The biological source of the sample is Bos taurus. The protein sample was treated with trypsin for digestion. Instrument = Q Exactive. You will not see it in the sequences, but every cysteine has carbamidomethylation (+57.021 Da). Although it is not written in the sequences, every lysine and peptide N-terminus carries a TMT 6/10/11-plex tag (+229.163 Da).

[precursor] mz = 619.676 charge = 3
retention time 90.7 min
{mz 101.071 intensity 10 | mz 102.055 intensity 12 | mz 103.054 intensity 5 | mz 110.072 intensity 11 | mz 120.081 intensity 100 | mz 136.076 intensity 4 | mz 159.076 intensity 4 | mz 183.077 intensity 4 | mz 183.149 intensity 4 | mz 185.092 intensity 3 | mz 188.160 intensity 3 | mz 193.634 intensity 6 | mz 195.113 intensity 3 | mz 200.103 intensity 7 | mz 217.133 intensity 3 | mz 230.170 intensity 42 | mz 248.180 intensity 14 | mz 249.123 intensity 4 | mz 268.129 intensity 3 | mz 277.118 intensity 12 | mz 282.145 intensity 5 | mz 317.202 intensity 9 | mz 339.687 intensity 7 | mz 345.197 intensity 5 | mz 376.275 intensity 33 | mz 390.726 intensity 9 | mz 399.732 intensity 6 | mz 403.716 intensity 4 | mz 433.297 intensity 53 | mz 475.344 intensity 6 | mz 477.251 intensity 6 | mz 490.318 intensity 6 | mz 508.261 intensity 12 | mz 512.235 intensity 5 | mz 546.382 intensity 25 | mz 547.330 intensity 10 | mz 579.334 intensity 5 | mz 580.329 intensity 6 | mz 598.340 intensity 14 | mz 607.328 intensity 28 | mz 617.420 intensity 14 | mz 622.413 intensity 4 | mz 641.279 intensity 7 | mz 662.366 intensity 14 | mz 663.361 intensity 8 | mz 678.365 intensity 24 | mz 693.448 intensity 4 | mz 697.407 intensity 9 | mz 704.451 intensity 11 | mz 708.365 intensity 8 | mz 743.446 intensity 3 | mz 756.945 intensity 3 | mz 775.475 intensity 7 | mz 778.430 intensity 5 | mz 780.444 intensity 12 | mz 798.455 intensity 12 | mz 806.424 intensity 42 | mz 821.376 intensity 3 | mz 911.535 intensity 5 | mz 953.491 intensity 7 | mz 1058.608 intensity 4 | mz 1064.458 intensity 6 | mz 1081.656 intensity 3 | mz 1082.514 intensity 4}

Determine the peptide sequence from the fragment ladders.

The precursor at m/z 619.676, charge 3+, has a neutral mass of 1856.006 Da.

Take water plus a proton (19.018) as the start and read the y series from the C-terminus:
y1 376.275: +357.257 = K(+229.16)
y2 433.297: +57.022 = G
y3 546.382: +113.085 = L/I
y4 617.420: +71.038 = A
y5 704.451: +87.031 = S
End of the y ladder to MH+: 1152.56 = a gap, not read here

Starting from a proton (1.007), the b series reads from the N-terminus:
b1 345.197: +344.190 = D with the terminal +229.16
b2 508.261: +163.064 = Y
b3 607.328: +99.067 = V
b4 678.365: +71.037 = A
b5 806.424: +128.059 = Q
b6 953.491: +147.067 = F

b 953.491 plus y 704.451 differs from the neutral mass plus two protons by 200.08 = a gap, perhaps A + E

Together the steps give DYVAQF[200.08]SALGK, with each open stretch written as its mass. Each L may be isoleucine.

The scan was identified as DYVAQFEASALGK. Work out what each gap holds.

EA accounts for the 200.08 gap (calc. 200.080).
Its calculated mass is 1856.009 Da, and the precursor gives 1856.006.

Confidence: 0.99
Annotation:
m/z 120.081: imm(F)
m/z 433.297: y2
m/z 230.170: intact tag
m/z 806.424: b5
m/z 376.275: y1
m/z 607.328: b3
m/z 546.382: y3
m/z 678.365: b4
m/z 617.420: y4
m/z 102.055: imm(E)
m/z 277.118: int FE
m/z 508.261: b2
m/z 704.451: y5
m/z 101.071: imm(Q)
m/z 317.202: a1
m/z 200.103: int AQ
m/z 953.491: b6
m/z 345.197: b1
m/z 778.430: a5
m/z 579.334: a3
m/z 249.123: int FE-CO
m/z 136.076: imm(Y)
m/z 159.076: int AS